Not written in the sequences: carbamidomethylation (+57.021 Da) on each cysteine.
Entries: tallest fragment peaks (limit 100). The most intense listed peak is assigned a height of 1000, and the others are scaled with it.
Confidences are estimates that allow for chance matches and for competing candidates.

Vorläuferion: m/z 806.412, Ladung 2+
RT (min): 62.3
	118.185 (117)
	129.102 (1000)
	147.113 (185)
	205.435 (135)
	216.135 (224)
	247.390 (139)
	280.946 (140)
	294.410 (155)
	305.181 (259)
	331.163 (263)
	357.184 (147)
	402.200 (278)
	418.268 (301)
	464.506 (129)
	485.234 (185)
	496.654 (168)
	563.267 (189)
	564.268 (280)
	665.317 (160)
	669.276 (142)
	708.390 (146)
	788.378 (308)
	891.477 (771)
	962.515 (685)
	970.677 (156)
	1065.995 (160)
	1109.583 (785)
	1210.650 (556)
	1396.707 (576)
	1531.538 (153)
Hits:
* SKDATFASGTLDLSAK 0.99
Molecular formula: C69H114N18O26 | Matched intensity: 68% | Bond coverage: 9 of 15 | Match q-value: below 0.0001 | Protein: Major biofilm matrix component (tasA, P54507) | Measured neutral mass: 1610.809 Da | Residues whose order the peaks leave open: S1-K2, S8-D12, S14-A15
What each peak is:
* 129.102 = y1-H2O
* 147.113 = y1
* 216.135 = b2
* 305.181 = y3
* 331.163 = b3
* 402.200 = b4
* 418.268 = y4
* 485.234 = b5-H2O
* 891.477 = y9
* 962.515 = y10
* 1109.583 = y11
* 1210.650 = y12
* 1396.707 = y14

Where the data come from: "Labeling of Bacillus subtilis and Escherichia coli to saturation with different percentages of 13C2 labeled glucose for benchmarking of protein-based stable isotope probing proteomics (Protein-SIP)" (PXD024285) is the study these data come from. The study covers Escherichia coli and Bacillus subtilis subsp. subtilis 6051-HGW. Peptides were generated by digestion with trypsin. Precursors were fragmented using HCD; instrument: Q Exactive Plus.